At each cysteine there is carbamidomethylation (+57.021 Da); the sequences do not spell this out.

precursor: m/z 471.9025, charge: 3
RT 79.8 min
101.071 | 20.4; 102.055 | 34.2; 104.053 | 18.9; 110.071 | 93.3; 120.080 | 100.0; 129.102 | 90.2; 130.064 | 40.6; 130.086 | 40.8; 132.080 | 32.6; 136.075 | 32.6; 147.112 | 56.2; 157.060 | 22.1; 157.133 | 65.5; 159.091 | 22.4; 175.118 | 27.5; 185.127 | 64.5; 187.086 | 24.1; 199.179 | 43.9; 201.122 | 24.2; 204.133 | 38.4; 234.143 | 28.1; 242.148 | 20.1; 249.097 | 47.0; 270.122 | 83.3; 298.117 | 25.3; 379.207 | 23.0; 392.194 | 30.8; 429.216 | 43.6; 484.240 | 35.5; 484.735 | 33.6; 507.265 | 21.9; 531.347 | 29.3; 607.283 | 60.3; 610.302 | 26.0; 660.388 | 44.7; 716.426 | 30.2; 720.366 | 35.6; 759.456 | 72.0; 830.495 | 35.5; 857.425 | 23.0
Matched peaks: {"imm. Q": 101.071, "a1": 102.055, "imm. M": 104.053, "imm. H": 110.071, "y1-H2O": 129.102, "y1-NH3": 130.086, "y1": 147.112, "imm. W": 159.091, "y2": 204.133, "b2-H2O": 298.117, "LQH internal": 379.207, "y4": 392.194, "y9-H2O²⁺": 484.240, "y9-NH3²⁺": 484.735, "y6": 607.283, "y7": 720.366, "y8": 857.425}
Matches:
  EWLQHISQGMGK, 99%
PTMs: none; Molecular formula: C62H96N18O18S; Share of listed intensity explained: 42%; Cleavages seen: 6 of 11; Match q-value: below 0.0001; Source protein: Tyrosine-protein kinase (CSK, A0A671WV05); Measured neutral mass: 1412.686 Da

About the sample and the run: Sampled organism(s): Sparus aurata. Conditions of this sample: material: skin mucus; treatment: hypoxia. Protein digestion was performed with trypsin. Acquired on Q Exactive.